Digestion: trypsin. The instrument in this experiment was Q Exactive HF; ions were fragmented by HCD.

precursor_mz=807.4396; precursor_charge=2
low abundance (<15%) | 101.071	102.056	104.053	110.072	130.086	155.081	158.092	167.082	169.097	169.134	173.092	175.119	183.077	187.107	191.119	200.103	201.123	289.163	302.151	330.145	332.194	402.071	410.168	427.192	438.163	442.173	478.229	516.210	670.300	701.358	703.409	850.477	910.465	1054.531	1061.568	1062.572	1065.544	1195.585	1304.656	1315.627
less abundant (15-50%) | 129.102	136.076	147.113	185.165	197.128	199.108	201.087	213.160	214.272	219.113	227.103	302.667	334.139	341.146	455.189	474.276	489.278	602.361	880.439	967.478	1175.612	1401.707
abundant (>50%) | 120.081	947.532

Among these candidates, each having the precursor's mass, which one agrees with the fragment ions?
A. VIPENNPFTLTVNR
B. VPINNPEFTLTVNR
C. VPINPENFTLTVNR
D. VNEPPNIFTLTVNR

Pick A, VIPENNPFTLTVNR.

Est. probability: 99%
Assignments: 175.119 is y1, 289.163 is y2, 489.278 is y4, 602.361 is y5, 703.409 is y6, 850.477 is y7, 947.532 is y8, 1061.568 is y9, 1175.612 is y10, 1304.656 is y11, 1401.707 is y12, 701.358 is y12++, 213.160 is b2, 158.092 is y1-NH3, 185.165 is a2, 199.108 is int(PE-CO), 201.123 is int(TV), 227.103 is int(PE), 341.146 is int(PEN), 455.189 is int(PENN), 102.056 is Imm-E, 120.081 is Imm-F, 1062.572 is y9 iso1